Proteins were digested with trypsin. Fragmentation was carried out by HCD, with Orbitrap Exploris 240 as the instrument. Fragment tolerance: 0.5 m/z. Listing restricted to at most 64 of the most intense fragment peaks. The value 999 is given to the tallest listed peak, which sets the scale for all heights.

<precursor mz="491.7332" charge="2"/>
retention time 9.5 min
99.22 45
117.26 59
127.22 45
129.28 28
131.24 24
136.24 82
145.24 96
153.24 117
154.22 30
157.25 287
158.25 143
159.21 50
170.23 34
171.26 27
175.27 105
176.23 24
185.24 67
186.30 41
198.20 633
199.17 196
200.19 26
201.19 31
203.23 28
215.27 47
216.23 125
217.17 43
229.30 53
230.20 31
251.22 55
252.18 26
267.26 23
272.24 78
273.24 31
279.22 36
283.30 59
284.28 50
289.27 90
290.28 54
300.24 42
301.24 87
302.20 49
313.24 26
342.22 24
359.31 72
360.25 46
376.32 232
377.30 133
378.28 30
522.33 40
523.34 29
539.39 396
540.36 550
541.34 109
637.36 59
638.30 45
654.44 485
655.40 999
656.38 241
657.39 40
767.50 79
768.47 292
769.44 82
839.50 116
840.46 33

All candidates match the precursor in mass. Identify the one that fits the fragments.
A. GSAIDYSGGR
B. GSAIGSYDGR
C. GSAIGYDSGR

A, sequence GSAIDYSGGR.

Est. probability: 99%
Fragment ions: a2+ (117.26); b2-H2O+ (127.22); imm(Y) (136.24); b2+ (145.24); y1-H2O+ (157.25); y1+ (175.27); b3-H2O+ (198.20); y2-NH3+ (215.27); b3+ (216.23); y3-NH3+ (272.24); y3+ (289.27); a4+ (301.24); y4-NH3+ (359.31); y4+ (376.32); y5-NH3+ (522.33); y5+ (539.39); y6-NH3+ (637.36); y6+ (654.44); y7+ (767.50)